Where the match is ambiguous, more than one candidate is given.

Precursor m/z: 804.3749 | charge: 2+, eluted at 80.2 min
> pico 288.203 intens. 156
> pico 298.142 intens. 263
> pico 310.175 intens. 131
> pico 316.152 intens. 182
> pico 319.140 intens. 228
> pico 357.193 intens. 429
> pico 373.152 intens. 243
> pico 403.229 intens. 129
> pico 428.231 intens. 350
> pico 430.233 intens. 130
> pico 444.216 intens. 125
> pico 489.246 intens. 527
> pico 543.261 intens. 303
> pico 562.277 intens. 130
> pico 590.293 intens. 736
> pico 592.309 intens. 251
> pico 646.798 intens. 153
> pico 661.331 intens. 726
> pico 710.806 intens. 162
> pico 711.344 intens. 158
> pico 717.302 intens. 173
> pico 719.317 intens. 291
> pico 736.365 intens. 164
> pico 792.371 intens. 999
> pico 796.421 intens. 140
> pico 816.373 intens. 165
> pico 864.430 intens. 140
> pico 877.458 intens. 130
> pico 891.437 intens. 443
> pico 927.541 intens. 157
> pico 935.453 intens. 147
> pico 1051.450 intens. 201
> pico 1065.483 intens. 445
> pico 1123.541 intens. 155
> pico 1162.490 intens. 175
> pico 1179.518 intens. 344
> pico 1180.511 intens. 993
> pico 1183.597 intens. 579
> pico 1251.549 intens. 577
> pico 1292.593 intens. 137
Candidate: GLWADC(+71.04)VMATGLYH (high)
PTMs: propionamide on C6; Formula: C72H106N18O20S2; Calculated mass: 1606.7272 Da; Mass error: +5.0 ppm; Cleavages seen: 10 of 13; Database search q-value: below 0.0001; Protein match: Claudin-11 (CLDN11, O75508); Location: 51-64; Protein's organism: Homo sapiens; Specificity: one end was not made by the enzyme
Peak annotations:
792.371 y7
1180.511 y10
590.293 y5
661.331 y6
1251.549 y11
489.246 y4
1065.483 y9
891.437 y8
357.193 b3
428.231 b4
543.261 b5
719.317 y12^2+
373.152 internal WAD
319.140 y2
717.302 b6
816.373 b7

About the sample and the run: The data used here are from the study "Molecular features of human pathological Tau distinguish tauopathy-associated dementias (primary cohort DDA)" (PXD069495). Derived from Homo sapiens. Sample details: material: cerebral cortex; clinical group: chronic traumatic encephalopathy; extract: sarkosyl-insoluble fraction. Protease used: trypsin. Run on timsTOF Pro.